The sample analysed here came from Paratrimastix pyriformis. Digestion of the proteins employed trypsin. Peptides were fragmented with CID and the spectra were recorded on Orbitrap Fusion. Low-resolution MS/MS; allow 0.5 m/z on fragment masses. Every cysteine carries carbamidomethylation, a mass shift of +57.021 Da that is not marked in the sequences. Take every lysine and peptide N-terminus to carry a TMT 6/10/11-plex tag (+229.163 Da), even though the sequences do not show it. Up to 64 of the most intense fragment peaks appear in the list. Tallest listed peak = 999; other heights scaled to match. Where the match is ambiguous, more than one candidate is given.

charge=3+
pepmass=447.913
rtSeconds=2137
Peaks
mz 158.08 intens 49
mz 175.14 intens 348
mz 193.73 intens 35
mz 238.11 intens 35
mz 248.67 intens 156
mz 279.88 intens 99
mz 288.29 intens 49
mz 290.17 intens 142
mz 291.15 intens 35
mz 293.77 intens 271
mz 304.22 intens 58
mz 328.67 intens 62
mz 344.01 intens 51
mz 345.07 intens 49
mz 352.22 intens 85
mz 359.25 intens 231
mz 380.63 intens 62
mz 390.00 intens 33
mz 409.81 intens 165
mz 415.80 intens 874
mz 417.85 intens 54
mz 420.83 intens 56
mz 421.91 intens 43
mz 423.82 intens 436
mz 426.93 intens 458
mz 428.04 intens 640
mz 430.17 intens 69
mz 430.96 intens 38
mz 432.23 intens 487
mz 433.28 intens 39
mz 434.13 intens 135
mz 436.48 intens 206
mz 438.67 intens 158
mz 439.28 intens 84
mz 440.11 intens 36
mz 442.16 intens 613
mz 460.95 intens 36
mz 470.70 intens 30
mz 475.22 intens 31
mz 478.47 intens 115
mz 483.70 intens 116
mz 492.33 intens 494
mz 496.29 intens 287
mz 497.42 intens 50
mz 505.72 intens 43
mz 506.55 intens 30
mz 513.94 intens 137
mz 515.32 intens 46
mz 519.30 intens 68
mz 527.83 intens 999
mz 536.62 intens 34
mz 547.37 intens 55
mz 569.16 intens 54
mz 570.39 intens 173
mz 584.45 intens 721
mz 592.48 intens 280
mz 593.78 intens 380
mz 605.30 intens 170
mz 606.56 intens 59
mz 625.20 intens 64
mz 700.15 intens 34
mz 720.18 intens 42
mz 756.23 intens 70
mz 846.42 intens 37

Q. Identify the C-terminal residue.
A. Arginine [R].

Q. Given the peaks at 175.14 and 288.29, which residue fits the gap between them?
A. Delta = 113.15; match: leucine or isoleucine (L/I) (residue mass 113.08).

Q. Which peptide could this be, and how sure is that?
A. RAEMEHALR (confidence 99%)

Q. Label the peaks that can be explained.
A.
527.83: b7^2
584.45: b8^2
442.16: precursor-18^3
492.33: b6^2
423.82: b5^2
175.14: y1
496.29: y4
293.77: b3^2
359.25: y3
248.67: y4^2
483.70: b6-17^2 or b6-18^2
352.22: b7^3
439.28: b2-18
625.20: y5
497.42: y4 iso1
158.08: y1-17
288.29: y2
846.42: b5

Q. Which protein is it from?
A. 60S ribosomal protein L36 (PAPYR_3021, A0ABQ8UQQ6), residues 79 to 87.

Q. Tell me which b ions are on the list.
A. b3, b5, b6, b7 and b8.

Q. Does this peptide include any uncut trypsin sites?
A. Count: 1. Location: after R1.

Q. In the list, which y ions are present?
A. y1, y2, y3, y4 and y5.